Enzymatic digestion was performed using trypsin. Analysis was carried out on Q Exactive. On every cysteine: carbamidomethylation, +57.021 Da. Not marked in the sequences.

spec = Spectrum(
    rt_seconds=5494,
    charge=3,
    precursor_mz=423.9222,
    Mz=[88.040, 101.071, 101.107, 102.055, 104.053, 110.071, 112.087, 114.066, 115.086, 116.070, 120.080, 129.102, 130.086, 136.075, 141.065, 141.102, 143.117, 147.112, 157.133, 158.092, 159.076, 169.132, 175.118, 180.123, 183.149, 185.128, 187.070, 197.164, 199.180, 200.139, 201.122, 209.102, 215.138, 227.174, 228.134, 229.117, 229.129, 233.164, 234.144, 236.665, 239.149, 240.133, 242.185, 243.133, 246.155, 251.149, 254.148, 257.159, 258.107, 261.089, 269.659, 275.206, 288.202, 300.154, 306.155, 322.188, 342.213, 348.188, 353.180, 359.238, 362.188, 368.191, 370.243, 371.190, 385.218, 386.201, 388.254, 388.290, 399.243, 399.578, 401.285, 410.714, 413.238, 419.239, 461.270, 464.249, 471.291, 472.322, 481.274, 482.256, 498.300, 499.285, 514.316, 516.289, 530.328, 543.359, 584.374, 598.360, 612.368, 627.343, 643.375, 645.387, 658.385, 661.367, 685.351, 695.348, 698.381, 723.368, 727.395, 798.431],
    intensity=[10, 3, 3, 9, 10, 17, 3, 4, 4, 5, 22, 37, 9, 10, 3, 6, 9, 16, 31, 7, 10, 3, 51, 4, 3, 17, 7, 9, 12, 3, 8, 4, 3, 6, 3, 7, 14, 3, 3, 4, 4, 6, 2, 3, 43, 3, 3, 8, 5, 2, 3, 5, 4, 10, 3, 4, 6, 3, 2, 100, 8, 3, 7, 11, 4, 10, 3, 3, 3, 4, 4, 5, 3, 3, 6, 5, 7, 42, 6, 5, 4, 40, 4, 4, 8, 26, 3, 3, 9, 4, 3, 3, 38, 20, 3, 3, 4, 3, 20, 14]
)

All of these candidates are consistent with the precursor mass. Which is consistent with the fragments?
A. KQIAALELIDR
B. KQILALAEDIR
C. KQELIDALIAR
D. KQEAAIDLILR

Answer: C
Ion matches (b and y): 3 for A, 4 for B, 14 for C and 5 for D.

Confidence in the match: high
Peak annotations:
  88.040 D immonium
  101.071 Q immonium
  101.107 a1
  102.055 E immonium
  112.087 R-NH3 immonium
  120.080 b2-H2O^2
  157.133 int AL-CO
  158.092 y1-NH3
  159.076 int DA-CO
  175.118 y1
  180.123 y3^2
  185.128 int AL
  187.070 int DA
  199.180 int LI-CO
  201.122 int ID-CO
  215.138 int EL-CO
  227.174 int LI
  229.117 int ID
  229.129 y2-NH3
  236.665 y4^2
  239.149 b2-H2O
  240.133 b2-NH3
  243.133 int EL
  246.155 y2
  257.159 b2
  258.107 int QE
  300.154 int IDA
  342.213 y3-NH3
  353.180 int QEL-H2O
  359.238 y3
  368.191 b3-H2O
  371.190 int QEL
  386.201 b3
  413.238 int LIDA
  471.291 a4
  472.322 y4
  481.274 b4-H2O
  482.256 b4-NH3
  498.300 y9-H2O^2
  499.285 b4
  543.359 y5
  584.374 a5
  612.368 b5
  658.385 y6
  727.395 b6
  798.431 b7